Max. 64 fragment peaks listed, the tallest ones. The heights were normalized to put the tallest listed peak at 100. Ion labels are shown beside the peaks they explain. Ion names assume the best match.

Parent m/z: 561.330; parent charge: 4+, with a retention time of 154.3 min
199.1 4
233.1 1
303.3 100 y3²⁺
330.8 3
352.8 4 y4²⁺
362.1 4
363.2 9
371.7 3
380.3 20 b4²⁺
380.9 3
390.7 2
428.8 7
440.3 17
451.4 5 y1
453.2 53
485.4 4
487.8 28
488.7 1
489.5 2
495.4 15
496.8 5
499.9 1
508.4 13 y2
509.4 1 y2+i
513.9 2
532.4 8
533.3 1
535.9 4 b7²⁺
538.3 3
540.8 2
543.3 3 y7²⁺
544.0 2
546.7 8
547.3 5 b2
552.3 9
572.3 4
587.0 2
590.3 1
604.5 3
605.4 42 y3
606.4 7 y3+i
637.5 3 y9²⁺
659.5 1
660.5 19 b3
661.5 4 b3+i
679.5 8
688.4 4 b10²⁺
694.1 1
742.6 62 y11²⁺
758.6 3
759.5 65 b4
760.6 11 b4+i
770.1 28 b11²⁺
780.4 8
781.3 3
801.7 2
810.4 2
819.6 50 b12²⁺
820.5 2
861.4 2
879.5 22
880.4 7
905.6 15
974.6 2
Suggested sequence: [TMTpro]-ELLVPLTSSMYVPGK[TMTpro] (firm)
Formula: C91[13C]14H174N18[15N]4O28S | Calculated mass: 2241.2940 Da | Intensity explained: 61% | Backbone bonds with an ion: 11 of 14 | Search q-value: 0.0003 | Source protein: Prefoldin subunit 5 (PFDN5, Q99471) | Position in protein: 61-75 | Protein's organism: Homo sapiens | Neutral mass: 2241.291 Da

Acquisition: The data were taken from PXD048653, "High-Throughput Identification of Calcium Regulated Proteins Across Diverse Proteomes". Sample: Homo sapiens. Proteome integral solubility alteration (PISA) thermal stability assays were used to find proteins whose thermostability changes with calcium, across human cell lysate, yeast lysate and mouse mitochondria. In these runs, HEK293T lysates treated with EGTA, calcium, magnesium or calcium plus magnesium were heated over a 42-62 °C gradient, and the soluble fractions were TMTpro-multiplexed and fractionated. The sample: strain: HEK293T; material: cell lysate, soluble fraction after heating; treatment: thermal gradient 42-62 °C (PISA); fraction: 3. Proteolytic enzyme: trypsin. MS instrument: Orbitrap Eclipse | fragmentation: CID. Low-resolution MS/MS; allow 0.5 m/z on fragment masses.